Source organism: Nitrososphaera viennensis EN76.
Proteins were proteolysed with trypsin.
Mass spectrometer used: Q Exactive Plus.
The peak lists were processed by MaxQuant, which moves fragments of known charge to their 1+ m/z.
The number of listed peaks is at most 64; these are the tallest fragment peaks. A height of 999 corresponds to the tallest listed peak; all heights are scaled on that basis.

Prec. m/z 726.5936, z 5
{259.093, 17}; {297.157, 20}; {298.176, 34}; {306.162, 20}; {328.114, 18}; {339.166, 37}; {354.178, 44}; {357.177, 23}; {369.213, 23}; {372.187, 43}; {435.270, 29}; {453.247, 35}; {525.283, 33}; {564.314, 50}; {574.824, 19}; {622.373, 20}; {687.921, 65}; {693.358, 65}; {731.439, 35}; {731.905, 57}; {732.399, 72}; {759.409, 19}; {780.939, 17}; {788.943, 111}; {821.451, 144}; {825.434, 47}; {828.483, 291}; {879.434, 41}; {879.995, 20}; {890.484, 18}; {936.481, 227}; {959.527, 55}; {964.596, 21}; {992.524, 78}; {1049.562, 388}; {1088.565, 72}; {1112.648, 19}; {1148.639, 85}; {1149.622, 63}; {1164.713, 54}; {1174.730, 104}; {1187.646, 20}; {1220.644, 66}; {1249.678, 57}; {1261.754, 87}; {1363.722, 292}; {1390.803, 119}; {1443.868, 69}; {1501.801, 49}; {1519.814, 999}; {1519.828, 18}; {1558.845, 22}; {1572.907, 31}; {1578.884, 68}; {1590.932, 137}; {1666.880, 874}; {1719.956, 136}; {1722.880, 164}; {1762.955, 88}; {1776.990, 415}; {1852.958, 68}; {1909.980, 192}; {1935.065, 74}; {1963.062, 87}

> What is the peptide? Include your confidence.
SLPALKRPTISPLSEEGWFGVNTVIDKEEFIR, almost certain

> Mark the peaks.
259.093: internal EE | 298.176: b3 | 369.213: b4 | 372.187: internal GVNT | 435.270: y3 | 525.283: y8^2 | 564.314: y4 | 574.824: y9^2 | 622.373: b12-H2O^2 | 687.921: b13^2 | 693.358: y5 | 731.439: b14^2 | 731.905: y12^2 | 821.451: y6 | 825.434: y14-NH3^2 | 879.995: b17-H2O^2 | 936.481: y7 | 964.596: b9 | 1049.562: y8 | 1148.639: y9 | 1164.713: b11 | 1249.678: y10 | 1261.754: b12 | 1363.722: y11 | 1443.868: b14-H2O | 1501.801: y13-H2O | 1519.814: y13 | 1572.907: b15-H2O | 1590.932: b15 | 1666.880: y14 | 1719.956: b16 | 1762.955: y31-NH3^2 | 1776.990: b17 | 1852.958: y15 | 1909.980: y16 | 1935.065: a18 | 1963.062: b18

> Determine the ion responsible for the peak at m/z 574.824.
What appears at m/z 574.824 is y9^2, namely the last 9 residues (VIDKEEFIR), charge 2+.